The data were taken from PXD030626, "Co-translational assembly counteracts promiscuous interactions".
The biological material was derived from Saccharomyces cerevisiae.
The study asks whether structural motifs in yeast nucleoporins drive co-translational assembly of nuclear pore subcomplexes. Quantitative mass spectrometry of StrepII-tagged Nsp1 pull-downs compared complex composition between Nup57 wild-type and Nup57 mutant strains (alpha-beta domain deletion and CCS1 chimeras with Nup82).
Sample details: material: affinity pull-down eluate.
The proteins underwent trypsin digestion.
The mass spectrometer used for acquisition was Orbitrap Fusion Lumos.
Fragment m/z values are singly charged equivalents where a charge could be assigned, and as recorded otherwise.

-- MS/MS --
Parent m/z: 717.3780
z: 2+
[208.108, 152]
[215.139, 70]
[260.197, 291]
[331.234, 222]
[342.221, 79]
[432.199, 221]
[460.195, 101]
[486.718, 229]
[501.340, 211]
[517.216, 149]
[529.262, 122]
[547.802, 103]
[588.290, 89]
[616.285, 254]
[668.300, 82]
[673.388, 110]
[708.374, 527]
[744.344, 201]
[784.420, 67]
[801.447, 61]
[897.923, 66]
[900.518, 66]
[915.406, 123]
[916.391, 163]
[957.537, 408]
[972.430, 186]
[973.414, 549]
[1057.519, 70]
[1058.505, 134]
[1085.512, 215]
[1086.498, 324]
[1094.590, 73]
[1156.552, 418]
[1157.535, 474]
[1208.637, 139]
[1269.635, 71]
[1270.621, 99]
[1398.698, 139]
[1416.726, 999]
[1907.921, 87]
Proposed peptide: QPNHGVQGDGIALK (confidence 0.99)
PTMs: none
Monoisotopic mass: 1432.7423 Da
Precursor error: -0.6 ppm
Intensity explained: 74%
Cleavages seen: 9 of 13
Observed mass: 1432.741 Da
Termini: one end was not made by the enzyme
Residues whose order the peaks leave open: Q1-P2, G8-D9, G10-I11, L13-K14
Fragment assignments: 973.414 (b10-NH3), 708.374 (precursor-H2O^2), 1157.535 (b12-NH3), 1156.552 (b12-H2O), 957.537 (y10), 1086.498 (b11-NH3), 260.197 (y2), 616.285 (b6-NH3), 486.718 (b10-H2O^2), 331.234 (y3), 1085.512 (b11-H2O), 501.340 (y5), 744.344 (b7-NH3), 972.430 (b10-H2O), 916.391 (b9-NH3), 208.108 (b2-H2O), 517.216 (b5-NH3), 1208.637 (y12), 915.406 (b9-H2O), 673.388 (y7), 547.802 (y11^2), 460.195 (b4-NH3), 1270.621 (b13-NH3), 1094.590 (y11), 1269.635 (b13-H2O), 784.420 (y8-NH3), 900.518 (y9), 801.447 (y8)